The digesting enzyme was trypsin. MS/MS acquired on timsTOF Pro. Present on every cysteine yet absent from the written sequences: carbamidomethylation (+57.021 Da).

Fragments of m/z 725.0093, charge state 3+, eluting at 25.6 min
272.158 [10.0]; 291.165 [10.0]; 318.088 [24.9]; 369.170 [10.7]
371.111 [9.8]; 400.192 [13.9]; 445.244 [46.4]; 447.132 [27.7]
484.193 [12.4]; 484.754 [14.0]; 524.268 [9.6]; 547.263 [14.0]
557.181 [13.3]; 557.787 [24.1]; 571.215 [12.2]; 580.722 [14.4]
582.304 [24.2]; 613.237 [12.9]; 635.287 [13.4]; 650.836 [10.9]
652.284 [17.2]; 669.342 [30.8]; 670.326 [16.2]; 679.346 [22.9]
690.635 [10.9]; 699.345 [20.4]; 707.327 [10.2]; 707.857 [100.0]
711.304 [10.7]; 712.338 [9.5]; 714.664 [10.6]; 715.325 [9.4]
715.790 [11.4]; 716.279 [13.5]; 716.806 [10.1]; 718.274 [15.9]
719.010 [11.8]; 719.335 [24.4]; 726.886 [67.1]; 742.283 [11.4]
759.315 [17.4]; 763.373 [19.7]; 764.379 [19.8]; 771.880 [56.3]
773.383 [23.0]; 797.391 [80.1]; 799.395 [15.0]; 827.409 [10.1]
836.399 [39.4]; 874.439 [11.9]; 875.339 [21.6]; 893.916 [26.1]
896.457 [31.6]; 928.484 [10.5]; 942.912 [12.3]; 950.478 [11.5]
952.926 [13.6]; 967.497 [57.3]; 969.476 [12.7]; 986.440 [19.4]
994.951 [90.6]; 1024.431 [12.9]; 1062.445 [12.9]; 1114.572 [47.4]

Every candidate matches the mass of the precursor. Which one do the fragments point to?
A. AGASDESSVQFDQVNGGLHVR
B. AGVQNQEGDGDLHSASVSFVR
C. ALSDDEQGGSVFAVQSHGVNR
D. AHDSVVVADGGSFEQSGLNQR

The peptide is ALSDDEQGGSVFAVQSHGVNR (C).

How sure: 99%
Ions assigned: y4 = 445.244; y5 = 582.304; y6 = 669.342; y7 = 797.391; y8 = 896.457; y9 = 967.497; y10 = 1114.572; y10(2+) = 557.787; y12(2+) = 650.836; y13(2+) = 679.346; y14(2+) = 707.857; y15(2+) = 771.880; y16(2+) = 836.399; y17(2+) = 893.916; y19(2+) = 994.951; b3 = 272.158; b7 = 759.315; y9-NH3 = 950.478; y14-NH3(2+) = 699.345; y15-NH3(2+) = 763.373; y16-H2O(2+) = 827.409; y18-NH3(2+) = 942.912; y19-NH3(2+) = 986.440; b4-H2O = 369.170; b5-H2O = 484.193; b6-H2O = 613.237; b7-NH3 = 742.283; p-H2O(3+) = 719.010; p-NH3(3+) = 719.335; internal SDD = 318.088; internal SDDE = 447.132